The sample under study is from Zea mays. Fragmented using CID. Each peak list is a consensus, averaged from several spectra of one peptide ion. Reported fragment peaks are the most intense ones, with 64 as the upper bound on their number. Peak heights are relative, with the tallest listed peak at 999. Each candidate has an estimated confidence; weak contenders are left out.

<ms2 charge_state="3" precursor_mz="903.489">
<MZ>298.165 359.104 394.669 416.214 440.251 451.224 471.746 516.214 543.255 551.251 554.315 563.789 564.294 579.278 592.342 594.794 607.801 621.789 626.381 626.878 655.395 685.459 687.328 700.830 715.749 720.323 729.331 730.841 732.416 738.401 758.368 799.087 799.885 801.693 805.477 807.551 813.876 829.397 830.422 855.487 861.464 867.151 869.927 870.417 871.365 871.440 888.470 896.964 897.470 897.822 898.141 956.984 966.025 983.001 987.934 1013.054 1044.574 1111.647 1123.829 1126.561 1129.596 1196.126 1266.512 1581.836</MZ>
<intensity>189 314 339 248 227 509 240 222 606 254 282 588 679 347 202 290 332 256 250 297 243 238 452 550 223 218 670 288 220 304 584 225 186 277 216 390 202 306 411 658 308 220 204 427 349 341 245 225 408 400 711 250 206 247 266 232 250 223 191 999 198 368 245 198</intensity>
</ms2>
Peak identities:
451.224 → b4
551.251 → b10(2+)
579.278 → b5
607.801 → b11(2+)
626.381 → y12(2+)
626.878 → y12(2+) isotope
700.830 → b12(2+)
720.323 → b13-H2O(2+)
729.331 → b13(2+)
799.087 → y22(3+)
869.927 → b16(2+)
897.470 → precursor-H2O(3+)
897.822 → precursor-NH3(3+)
966.025 → y18(2+)
983.001 → b18(2+)
1129.596 → y21(2+)
Peptide matches: {"EALHQAQEGHLWGPALILALQLGDK": "fairly high"}
Modifications: none | Residues whose order the peaks leave open: E1-L3, A6-Q7, E8-H10, P14-L16, A19-K25